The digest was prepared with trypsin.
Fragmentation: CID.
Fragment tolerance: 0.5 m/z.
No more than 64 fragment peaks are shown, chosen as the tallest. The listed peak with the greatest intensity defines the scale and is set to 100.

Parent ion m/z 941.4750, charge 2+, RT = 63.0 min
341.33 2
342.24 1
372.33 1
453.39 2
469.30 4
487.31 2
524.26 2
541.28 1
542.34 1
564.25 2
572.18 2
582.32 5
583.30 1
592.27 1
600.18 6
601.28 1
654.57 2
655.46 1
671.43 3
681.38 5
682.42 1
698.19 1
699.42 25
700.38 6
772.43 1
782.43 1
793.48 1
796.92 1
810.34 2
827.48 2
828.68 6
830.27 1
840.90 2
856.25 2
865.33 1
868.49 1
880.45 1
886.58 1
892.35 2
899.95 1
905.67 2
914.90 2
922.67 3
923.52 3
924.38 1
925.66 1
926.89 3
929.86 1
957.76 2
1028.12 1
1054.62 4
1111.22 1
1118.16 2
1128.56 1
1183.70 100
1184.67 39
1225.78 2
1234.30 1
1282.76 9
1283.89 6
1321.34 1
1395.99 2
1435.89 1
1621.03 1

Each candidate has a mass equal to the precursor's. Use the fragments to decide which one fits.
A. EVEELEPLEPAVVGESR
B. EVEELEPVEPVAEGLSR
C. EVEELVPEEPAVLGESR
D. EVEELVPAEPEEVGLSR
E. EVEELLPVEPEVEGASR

Option C, EVEELVPEEPAVLGESR. Series b and y, matched ions: 7 for A, 12 for B, 15 for C, 11 for D and 8 for E.

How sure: 99%
Assigned peaks: y11 = 1183.70 | y11 13C = 1184.67 | b6 = 699.42 | y12 = 1282.76 | y8 = 828.68 | b6 13C = 700.38 | y12 13C = 1283.89 | b6-H2O = 681.38 | b5-H2O = 582.32 | b9 = 1054.62 | b4-H2O = 469.30 | a6 = 671.43 | y9 = 957.76 | y13 = 1395.99 | b6-H2O 13C = 682.42 | b5-H2O 13C = 583.30